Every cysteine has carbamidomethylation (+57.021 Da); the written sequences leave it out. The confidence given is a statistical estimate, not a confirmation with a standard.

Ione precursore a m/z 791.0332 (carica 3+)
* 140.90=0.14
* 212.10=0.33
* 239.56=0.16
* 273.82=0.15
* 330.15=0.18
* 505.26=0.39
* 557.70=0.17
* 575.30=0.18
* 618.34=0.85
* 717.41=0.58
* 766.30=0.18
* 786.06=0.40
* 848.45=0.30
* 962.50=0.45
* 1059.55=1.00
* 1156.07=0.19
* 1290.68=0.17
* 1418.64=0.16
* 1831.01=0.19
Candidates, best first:
  MSGFTMEVINSDPNMVICGIR [highly likely]
Chemical formula: C99H163N27O32S4
Calculated mass: 2370.0840 Da
Bonds covered: 6 of 20
Species: Trichoplusia ni
Assigned peaks:
212.10,int(PN)
505.26,y4
618.34,y5
717.41,y6
766.30,b7-H2O
848.45,y7
962.50,y8
1059.55,y9

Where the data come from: Organism: Trichoplusia ni. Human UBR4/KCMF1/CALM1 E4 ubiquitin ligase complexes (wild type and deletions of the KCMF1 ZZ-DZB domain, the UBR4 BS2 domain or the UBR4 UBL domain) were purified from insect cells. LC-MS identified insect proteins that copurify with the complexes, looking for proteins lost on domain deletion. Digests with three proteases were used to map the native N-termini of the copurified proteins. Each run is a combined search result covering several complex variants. Sample details: strain: High Five cells; material: purified recombinant human UBR4/KCMF1/CALM1 complex with copurified insect proteins; extract: HisTrap affinity and size-exclusion purification. Enzymatic digestion was performed using trypsin. Fragment spectra were generated by HCD and measured on Orbitrap Exploris 480.